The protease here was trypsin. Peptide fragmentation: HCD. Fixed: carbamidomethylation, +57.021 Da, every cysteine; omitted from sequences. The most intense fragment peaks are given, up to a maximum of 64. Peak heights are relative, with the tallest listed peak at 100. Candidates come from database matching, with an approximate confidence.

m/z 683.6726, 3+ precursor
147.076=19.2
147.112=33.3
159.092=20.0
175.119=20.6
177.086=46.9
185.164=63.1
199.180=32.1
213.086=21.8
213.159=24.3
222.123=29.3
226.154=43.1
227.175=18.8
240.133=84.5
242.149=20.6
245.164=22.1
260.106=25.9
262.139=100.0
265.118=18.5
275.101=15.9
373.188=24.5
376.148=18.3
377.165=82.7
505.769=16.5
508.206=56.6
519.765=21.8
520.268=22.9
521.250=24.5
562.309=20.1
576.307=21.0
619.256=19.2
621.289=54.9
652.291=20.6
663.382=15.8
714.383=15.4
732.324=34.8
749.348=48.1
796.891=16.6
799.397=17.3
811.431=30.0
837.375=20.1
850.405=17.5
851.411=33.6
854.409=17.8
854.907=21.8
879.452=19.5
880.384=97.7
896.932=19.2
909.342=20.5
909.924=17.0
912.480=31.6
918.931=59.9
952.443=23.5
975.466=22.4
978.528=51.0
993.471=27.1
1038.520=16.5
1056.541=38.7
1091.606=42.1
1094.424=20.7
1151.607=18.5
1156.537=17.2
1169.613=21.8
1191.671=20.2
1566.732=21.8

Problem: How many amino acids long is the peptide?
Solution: Length: 17 residues.

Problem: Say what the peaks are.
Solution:
* 147.112 = y1
* 262.139 = y2
* 377.165 = y3
* 508.206 = y4
* 621.289 = y5
* 749.348 = y6
* 880.384 = y7
* 993.471 = y8
* 1156.537 = y9
* 242.149 = b4 2+
* 1056.541 = b9
* 1169.613 = b10
* 732.324 = y6-NH3
* 975.466 = y8-H2O
* 240.133 = b2-H2O
* 663.382 = b6-H2O
* 1038.520 = b9-H2O
* 519.765 = b9-H2O 2+
* 1151.607 = b10-H2O
* 576.307 = b10-H2O 2+
* 213.086 = PD internal
* 226.154 = KP internal
* 260.106 = MQ internal
* 373.188 = LMQ internal
* 376.148 = PDY internal
* 520.268 = b9-H2O 2+ M+1

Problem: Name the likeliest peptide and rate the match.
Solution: EKPKPTPDYLMQLMN[Deamidated]DK - 0.99

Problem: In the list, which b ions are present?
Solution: b4, b9 and b10.

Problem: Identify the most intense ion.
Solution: The ion at m/z 262.139 is y2, corresponding to the last 2 residues (DK), charge 1+.

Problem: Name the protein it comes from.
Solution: KH domain-containing RNA-binding protein QKI (QKI, Q96PU8), residues 9 to 25.

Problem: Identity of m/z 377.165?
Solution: m/z 377.165 = y3; the last 3 residues (NDK), charge 1+.